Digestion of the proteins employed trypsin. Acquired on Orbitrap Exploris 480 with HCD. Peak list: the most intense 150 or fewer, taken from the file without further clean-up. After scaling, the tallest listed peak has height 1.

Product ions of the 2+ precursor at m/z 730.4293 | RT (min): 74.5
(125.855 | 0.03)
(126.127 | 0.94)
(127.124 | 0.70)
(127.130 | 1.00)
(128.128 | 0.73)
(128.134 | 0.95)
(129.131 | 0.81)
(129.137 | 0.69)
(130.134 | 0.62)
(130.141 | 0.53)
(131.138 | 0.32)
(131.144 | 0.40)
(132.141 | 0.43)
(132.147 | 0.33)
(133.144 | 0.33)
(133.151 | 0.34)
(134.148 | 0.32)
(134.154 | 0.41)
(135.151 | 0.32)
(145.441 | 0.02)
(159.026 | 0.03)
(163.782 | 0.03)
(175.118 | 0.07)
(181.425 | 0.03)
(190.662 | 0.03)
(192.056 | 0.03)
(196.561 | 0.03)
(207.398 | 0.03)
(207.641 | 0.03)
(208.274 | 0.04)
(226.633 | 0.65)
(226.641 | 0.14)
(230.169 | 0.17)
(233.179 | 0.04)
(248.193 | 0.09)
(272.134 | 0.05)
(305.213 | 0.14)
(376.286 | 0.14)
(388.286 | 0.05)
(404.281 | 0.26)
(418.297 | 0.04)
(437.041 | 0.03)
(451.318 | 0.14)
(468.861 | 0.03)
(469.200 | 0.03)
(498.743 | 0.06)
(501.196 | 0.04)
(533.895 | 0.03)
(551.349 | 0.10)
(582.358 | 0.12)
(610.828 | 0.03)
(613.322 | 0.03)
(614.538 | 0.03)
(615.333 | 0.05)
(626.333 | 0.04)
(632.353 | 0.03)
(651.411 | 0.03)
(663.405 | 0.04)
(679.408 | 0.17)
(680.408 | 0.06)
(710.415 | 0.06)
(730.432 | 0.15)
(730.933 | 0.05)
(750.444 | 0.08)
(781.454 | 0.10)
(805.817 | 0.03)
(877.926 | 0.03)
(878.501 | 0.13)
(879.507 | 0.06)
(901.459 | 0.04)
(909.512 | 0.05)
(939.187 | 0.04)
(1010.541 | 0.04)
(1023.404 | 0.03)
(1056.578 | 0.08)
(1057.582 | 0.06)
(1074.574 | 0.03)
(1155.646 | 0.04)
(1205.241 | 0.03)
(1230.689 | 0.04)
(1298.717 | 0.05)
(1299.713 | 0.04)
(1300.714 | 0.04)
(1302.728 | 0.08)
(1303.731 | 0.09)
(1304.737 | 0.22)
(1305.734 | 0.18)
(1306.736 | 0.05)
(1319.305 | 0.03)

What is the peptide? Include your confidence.
(tmtpro)-VFQAQMK(tmtpro)
ID confidence: 99%
Next best: none in contention

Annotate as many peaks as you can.
tag reporter 126.127 | tag reporter 127.124 | tag reporter 127.130 | tag reporter 128.128 | tag reporter 128.134 | tag reporter 129.131 | tag reporter 129.137 | tag reporter 130.134 | tag reporter 130.141 | tag reporter 131.138 | tag reporter 131.144 | tag reporter 132.141 | tag reporter 132.147 | tag reporter 133.144 | tag reporter 133.151 | tag reporter 134.148 | tag reporter 134.154 | tag reporter 135.151 | intact tag 305.213 | a1 376.286 | b1 404.281 | y1 451.318 | b2 551.349 | y2 582.358 | a3 651.411 | b3 679.408 | b3 iso1 680.408 | y3 710.415 | precursor 2+ 730.432 | precursor 2+ iso1 730.933 | b4 750.444 | y4 781.454 | b5 878.501 | b5 iso1 879.507 | y5 909.512 | y6 1056.578 | y6 iso1 1057.582